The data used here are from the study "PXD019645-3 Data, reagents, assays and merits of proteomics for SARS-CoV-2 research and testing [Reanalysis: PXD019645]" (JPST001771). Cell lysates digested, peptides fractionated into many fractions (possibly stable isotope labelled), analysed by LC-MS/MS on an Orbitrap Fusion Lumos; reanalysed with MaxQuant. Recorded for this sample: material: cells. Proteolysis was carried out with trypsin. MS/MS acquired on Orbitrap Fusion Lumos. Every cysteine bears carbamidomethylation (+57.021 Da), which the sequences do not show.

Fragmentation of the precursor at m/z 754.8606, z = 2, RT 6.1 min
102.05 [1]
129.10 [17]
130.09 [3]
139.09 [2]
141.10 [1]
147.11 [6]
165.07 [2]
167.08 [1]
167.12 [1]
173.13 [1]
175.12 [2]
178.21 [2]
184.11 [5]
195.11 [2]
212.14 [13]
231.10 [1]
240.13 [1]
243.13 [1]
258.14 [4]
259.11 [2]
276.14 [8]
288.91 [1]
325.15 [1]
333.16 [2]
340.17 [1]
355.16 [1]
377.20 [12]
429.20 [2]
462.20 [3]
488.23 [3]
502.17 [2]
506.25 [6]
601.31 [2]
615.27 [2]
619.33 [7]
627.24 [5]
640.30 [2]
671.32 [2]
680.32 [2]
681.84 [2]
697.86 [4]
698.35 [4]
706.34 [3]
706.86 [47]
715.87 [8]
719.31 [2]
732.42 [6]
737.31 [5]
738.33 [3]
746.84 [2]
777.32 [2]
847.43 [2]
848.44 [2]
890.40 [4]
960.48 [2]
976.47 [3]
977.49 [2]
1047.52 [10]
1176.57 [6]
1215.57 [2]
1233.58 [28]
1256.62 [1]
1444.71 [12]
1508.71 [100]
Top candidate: M[+15.9949]KGEAEDILETEK, 99%
Modified residues: oxidation on M1 | Elemental formula: C62H105N15O26S | Theoretical neutral mass: 1507.7076 Da | Share of listed intensity explained: 64% | Bond coverage: 11 of 12 | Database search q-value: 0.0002 | Stretches of unproven order: M1-K2
Explained peaks:
102.05 [1] "immonium E"
129.10 [17] "y1-18"
130.09 [3] "y1-17"
139.09 [2] "?"
141.10 [1] "?"
147.11 [6] "y1"
165.07 [2] "?"
167.08 [1] "?"
167.12 [1] "?"
173.13 [1] "?"
175.12 [2] "?"
178.21 [2] "?"
184.11 [5] "?"
195.11 [2] "?"
212.14 [13] "b2-64"
231.10 [1] "?"
240.13 [1] "?"
243.13 [1] "?"
258.14 [4] "y2-18"
259.11 [2] "b2-17"
276.14 [8] "b2"
288.91 [1] "?"
325.15 [1] "?"
333.16 [2] "b3"
340.17 [1] "?"
355.16 [1] "?"
377.20 [12] "y3"
429.20 [2] "AEDI internal"
462.20 [3] "b4"
488.23 [3] "y4-18"
502.17 [2] "?"
506.25 [6] "y4"
601.31 [2] "y5-18"
615.27 [2] "?"
619.33 [7] "y5"
627.24 [5] "?"
640.30 [2] "?"
671.32 [2] "?"
680.32 [2] "?"
681.84 [2] "?"
697.86 [4] "?"
698.35 [4] "?"
706.34 [3] "?"
706.86 [47] "?"
715.87 [8] "?"
719.31 [2] "?"
732.42 [6] "y6"
737.31 [5] "?"
738.33 [3] "?"
746.84 [2] "?"
777.32 [2] "b7"
847.43 [2] "y7"
848.44 [2] "?"
890.40 [4] "b8"
960.48 [2] "?"
976.47 [3] "y8"
977.49 [2] "?"
1047.52 [10] "y9"
1176.57 [6] "y10"
1215.57 [2] "b11-18"
1233.58 [28] "b11"
1256.62 [1] "?"
1444.71 [12] "?"
1508.71 [100] "parent"